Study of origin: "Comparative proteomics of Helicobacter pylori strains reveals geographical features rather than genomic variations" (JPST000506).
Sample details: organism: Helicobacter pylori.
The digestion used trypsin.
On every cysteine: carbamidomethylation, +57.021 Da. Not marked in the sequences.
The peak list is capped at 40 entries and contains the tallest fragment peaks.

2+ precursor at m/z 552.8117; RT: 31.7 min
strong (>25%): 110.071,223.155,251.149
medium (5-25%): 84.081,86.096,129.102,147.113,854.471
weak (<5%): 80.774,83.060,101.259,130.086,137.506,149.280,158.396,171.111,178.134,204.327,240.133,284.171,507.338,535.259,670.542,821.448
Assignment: HLETLLNHK
Confidence: 90%
Alternative assignments: -
Modified residues: none
Calculated mass: 1103.6087 Da
Precursor mass error: +0.1 ppm
Bonds covered: 3 of 8
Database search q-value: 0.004
Organism: Helicobacter pylori
Neutral mass: 1103.609 Da
Annotation:
- y1, 147.113
- y2, 284.171
- y7, 854.471
- b2, 251.149
- b7, 821.448
- y1-18, 129.102
- y1-17, 130.086
- a2, 223.155
- immonium K-17, 84.081
- immonium L/I, 86.096
- immonium H, 110.071